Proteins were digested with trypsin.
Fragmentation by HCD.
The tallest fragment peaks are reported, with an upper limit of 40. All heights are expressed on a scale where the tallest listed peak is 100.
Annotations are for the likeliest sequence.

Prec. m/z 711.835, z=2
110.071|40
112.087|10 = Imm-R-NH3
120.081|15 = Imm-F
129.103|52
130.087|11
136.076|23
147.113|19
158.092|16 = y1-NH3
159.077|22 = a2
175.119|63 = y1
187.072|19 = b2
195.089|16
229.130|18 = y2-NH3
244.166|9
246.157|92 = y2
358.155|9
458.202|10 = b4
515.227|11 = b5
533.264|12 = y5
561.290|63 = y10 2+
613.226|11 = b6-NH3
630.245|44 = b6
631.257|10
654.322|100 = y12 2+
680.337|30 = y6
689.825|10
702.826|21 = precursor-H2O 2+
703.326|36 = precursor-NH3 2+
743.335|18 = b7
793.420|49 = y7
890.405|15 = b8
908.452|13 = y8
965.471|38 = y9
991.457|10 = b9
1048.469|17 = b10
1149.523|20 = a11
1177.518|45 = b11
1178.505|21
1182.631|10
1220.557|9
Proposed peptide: DADRGDIFTGEAR
Est. probability: 99%
Close rivals: none close
Modified residues: none | Elemental formula: C58H91N19O23 | Intensity explained: 77% | Bonds covered: 12 of 12 | Residues whose order the peaks leave open: none